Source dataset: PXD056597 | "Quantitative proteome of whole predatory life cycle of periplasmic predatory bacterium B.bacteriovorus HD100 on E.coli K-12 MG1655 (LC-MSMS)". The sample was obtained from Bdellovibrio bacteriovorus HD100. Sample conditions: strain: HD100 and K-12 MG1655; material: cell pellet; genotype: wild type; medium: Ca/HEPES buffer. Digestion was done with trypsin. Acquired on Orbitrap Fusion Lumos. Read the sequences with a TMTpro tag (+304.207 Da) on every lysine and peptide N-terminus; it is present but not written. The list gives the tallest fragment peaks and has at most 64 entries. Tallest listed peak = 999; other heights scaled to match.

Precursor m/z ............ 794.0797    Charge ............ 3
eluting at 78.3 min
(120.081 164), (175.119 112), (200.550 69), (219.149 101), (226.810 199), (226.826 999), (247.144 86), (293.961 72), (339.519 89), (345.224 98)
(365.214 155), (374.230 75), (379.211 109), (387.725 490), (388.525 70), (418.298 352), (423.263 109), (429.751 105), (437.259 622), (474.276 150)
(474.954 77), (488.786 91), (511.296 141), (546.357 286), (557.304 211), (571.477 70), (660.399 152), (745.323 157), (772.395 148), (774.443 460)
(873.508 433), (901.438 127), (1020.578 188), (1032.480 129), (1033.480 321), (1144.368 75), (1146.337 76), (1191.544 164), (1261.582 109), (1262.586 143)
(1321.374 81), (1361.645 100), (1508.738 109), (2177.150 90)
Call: LQNNVFVASAMENTPDVAR
Confidence: very high
Competing matches: -
Molecular formula: C96[13C]7H167N27[15N]2O33S
Monoisotopic mass: 2379.2177 Da
Error: -0.2 ppm
Intensity explained: 38%
Protein: Cytochrome c domain-containing protein (Bd3207, Q6MIF2)
Protein's organism: Bdellovibrio bacteriovorus
Observed mass: 2379.217 Da
Stretches of unproven order: A8-A10, N13-T14, P15-D16, V17-A18
Assignments: 175.119: y1 +R, 345.224: y3 +VA, 557.304: y5 +PD, 772.395: y7 +NT, 901.438: y8 +E, 1032.480: y9 +M, 1261.582: y12 +ASA, 418.298: b1 +L, 546.357: b2 +Q, 660.399: b3 +N, 774.443: b4 +N, 873.508: b5 +V, 1020.578: b6 +F, 120.081: immonium F, 1262.586: y12 13C